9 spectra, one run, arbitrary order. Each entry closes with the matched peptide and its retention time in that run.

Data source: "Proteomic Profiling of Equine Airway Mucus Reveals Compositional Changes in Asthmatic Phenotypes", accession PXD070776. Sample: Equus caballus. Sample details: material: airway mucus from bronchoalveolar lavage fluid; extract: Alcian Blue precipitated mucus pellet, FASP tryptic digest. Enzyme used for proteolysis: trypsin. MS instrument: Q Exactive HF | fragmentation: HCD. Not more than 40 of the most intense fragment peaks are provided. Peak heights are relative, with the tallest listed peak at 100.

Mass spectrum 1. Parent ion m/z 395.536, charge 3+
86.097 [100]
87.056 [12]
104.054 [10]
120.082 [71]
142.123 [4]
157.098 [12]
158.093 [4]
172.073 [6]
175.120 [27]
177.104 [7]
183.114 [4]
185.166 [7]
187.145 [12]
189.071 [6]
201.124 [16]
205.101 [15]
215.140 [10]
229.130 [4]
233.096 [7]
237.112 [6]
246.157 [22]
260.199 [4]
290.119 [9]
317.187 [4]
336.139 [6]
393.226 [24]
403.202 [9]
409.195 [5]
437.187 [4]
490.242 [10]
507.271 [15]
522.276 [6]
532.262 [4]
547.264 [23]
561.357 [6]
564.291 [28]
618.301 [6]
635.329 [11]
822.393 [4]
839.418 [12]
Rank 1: ITMGFAGNFAR
Certainty: firm
Peak annotations:
imm L/I	86.097
imm N	87.056
imm M	104.054
imm F	120.082
y1-NH3	158.093
int. GN	172.073
y1	175.120
a2	187.145
int. MG	189.071
int. TM-CO	205.101
b2	215.140
y2-NH3	229.130
int. TM	233.096
y2	246.157
int. TMG	290.119
int. MGF	336.139
y3	393.226
b4	403.202
int. TMGF	437.187
y4-NH3	490.242
y4	507.271
b5-H2O	532.262
y5-NH3	547.264
y5	564.291
y6-NH3	618.301
y6	635.329
y8-NH3	822.393
y8	839.418
Eluted at 31.5 min

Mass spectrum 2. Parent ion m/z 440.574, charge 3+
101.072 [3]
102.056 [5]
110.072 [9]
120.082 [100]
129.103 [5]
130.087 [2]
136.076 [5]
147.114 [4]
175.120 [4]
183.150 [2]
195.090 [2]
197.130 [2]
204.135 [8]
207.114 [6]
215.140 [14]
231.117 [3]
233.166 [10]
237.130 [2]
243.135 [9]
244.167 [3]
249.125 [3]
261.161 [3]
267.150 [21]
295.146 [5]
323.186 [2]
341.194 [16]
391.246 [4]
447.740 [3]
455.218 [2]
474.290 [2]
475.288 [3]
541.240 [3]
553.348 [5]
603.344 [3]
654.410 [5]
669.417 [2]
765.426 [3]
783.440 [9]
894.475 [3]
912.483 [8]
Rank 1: FFLEETLVHGK
Certainty: firm
Peak annotations:
imm E	102.056
imm H	110.072
imm F	120.082
y1-H2O	129.103
y1-NH3	130.087
y1	147.114
int. HG	195.090
int. TL-H2O	197.130
y2	204.135
int. TL	215.140
int. FL-CO	233.166
int. LE	243.135
int. FL	261.161
a2	267.150
b2	295.146
y3-H2O	323.186
y3	341.194
y8-H2O 2+	447.740
y5	553.348
y7-H2O	765.426
y7	783.440
y8-H2O	894.475
y8	912.483
Eluted at 31.1 min

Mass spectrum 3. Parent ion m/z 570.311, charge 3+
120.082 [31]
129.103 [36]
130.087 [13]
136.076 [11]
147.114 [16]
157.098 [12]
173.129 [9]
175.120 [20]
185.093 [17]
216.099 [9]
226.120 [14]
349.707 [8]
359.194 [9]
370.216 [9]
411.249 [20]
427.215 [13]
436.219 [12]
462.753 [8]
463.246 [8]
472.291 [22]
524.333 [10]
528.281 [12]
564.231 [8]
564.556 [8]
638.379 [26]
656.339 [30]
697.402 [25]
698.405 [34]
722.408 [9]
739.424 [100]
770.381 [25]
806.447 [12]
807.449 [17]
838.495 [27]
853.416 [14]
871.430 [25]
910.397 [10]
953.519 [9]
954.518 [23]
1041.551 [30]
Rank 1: ERELQNTVTNLHVR
Certainty: firm
Peak annotations:
y1	175.120
int. NT	216.099
y6 2+	370.216
y3	411.249
b7-H2O 2+	427.215
b7 2+	436.219
y4	524.333
b4	528.281
y5	638.379
b5	656.339
y6	739.424
b6	770.381
y7	838.495
b7-H2O	853.416
b7	871.430
Eluted at 21.1 min

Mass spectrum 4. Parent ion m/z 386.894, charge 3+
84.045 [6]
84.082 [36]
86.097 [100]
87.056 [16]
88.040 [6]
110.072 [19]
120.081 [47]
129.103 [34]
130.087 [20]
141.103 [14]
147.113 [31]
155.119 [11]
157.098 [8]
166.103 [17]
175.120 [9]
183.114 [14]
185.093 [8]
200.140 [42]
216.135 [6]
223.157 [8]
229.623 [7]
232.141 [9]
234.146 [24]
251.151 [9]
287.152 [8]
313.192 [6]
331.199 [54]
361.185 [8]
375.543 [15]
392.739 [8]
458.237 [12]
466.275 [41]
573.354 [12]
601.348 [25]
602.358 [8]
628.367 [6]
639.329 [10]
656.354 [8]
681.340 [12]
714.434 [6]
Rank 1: NLFRPSLPSK
Certainty: firm
Peak annotations:
imm K-NH3	84.082
imm L/I	86.097
a1	87.056
imm F	120.081
y1-H2O	129.103
y1-NH3	130.087
y1	147.113
y3-H2O 2+	157.098
y3 2+	166.103
int. PS	185.093
a2	200.140
y2-H2O	216.135
y2	234.146
y3-H2O	313.192
y3	331.199
y7 2+	392.739
y8 2+	466.275
Eluted at 24.1 min

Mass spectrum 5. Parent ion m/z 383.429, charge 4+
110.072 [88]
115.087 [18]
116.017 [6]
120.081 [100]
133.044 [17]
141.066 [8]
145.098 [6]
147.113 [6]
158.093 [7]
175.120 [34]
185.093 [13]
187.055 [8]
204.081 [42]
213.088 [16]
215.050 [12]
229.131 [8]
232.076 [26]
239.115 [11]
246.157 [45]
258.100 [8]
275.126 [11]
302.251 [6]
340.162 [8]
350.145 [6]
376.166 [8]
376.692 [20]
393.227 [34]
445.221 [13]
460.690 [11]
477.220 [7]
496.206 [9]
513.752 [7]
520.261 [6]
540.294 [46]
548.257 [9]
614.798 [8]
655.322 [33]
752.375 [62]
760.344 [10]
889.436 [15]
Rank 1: AC[+57.0215]ATTHHPDFFAR
Certainty: firm
Peak annotations:
imm H	110.072
imm F	120.081
imm C(cam)	133.044
y1-NH3	158.093
y1	175.120
int. PD-CO	185.093
a2	204.081
int. PD	213.088
y2-NH3	229.131
b2	232.076
int. TH	239.115
y2	246.157
int. HH	275.126
int. TTH	340.162
int. HPD	350.145
y6 2+	376.692
y3	393.227
y7 2+	445.221
int. TTHH	477.220
b9 2+	496.206
y8 2+	513.752
y4	540.294
y10 2+	614.798
y5	655.322
y6	752.375
y7	889.436
Eluted at 19.6 min

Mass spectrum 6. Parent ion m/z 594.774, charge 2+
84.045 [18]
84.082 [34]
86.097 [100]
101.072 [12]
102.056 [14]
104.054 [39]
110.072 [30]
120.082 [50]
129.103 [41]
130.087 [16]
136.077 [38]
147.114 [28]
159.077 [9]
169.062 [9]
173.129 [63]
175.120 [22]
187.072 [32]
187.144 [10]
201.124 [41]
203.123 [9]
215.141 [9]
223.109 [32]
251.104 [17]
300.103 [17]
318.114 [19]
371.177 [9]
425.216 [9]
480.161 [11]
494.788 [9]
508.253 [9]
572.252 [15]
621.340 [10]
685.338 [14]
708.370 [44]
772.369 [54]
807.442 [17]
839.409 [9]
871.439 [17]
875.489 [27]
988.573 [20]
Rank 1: EGMVSIM[+15.9949]SYR
Certainty: firm
Peak annotations:
imm E-H2O	84.045
imm L/I	86.097
a1	102.056
imm M	104.054
imm Y	136.077
a2	159.077
b2-H2O	169.062
int. SI-CO	173.129
y1	175.120
b2	187.072
int. SI	201.124
int. SY-CO	223.109
int. SY	251.104
b3-H2O	300.103
b3	318.114
y3	425.216
y4-CH4SO	508.253
y4	572.252
y5-CH4SO	621.340
y5	685.338
y6-CH4SO	708.370
y6	772.369
y7-CH4SO	807.442
y7	871.439
Eluted at 25.4 min

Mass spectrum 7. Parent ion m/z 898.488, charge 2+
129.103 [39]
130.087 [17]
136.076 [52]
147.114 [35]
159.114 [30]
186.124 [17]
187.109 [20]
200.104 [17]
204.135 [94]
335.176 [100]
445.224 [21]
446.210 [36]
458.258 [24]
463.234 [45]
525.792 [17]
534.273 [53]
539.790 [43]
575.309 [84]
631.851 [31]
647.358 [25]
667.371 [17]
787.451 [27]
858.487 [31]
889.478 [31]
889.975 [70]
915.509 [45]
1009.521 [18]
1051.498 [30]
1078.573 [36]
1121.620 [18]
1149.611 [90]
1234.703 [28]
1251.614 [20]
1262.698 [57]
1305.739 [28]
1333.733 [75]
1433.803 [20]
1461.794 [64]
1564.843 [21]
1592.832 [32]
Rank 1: RPYSVAIAGYALAQMGK
Certainty: firm
Peak annotations:
y1-H2O	129.103
y1-NH3	130.087
imm Y	136.076
y1	147.114
y2-H2O	186.124
y2-NH3	187.109
int. AQ	200.104
y2	204.135
y3	335.176
y4-H2O	445.224
y4-NH3	446.210
b9 2+	458.258
y4	463.234
y5	534.273
b10 2+	539.790
b11 2+	575.309
b12 2+	631.851
y6	647.358
b13 2+	667.371
b7	787.451
b8	858.487
prec-H2O 2+	889.478
prec-NH3 2+	889.975
b9	915.509
y10	1009.521
b10	1078.573
a11	1121.620
b11	1149.611
a12	1234.703
b12	1262.698
a13	1305.739
b13	1333.733
a14	1433.803
b14	1461.794
a15	1564.843
b15	1592.832
Eluted at 32.6 min

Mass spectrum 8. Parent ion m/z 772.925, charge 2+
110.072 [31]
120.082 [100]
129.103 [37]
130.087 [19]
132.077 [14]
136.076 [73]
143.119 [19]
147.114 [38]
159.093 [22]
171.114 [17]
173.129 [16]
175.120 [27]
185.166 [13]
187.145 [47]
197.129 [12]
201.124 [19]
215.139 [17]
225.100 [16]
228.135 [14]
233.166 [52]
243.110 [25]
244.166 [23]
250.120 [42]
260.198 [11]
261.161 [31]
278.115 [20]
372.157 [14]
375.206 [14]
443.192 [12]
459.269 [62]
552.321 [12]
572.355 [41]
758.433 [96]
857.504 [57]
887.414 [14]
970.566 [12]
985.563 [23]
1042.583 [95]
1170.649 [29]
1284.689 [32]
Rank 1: FLNQGQVWIGGAVR
Certainty: firm
Peak annotations:
imm F	120.082
int. IG-CO	143.119
imm W	159.093
int. IG	171.114
y1	175.120
int. LN	228.135
a2	233.166
int. NQ	243.110
b2	261.161
b3	375.206
y5	459.269
y6	572.355
y7	758.433
y8	857.504
y9	985.563
y10	1042.583
y11	1170.649
y12	1284.689
Eluted at 34.5 min

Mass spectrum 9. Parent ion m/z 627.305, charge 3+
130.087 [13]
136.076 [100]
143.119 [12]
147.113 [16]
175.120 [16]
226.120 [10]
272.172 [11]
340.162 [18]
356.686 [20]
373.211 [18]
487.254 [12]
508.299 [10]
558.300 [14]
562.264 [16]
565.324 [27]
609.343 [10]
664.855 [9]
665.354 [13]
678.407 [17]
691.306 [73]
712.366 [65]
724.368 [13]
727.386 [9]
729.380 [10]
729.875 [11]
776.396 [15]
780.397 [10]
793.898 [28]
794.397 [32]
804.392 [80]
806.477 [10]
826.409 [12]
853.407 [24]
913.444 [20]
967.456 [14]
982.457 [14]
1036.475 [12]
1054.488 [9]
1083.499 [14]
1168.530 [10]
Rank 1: REFEELYSNPQNPEK
Certainty: firm
Peak annotations:
y1-NH3	130.087
imm Y	136.076
y1	147.113
int. PQ	226.120
int. NPQ	340.162
y6 2+	356.686
y3	373.211
y4	487.254
b4	562.264
b5	691.306
y6	712.366
a6	776.396
b6	804.392
y7	826.409
y8	913.444
b7	967.456
b8-H2O	1036.475
b8	1054.488
b9	1168.530
Eluted at 22.7 min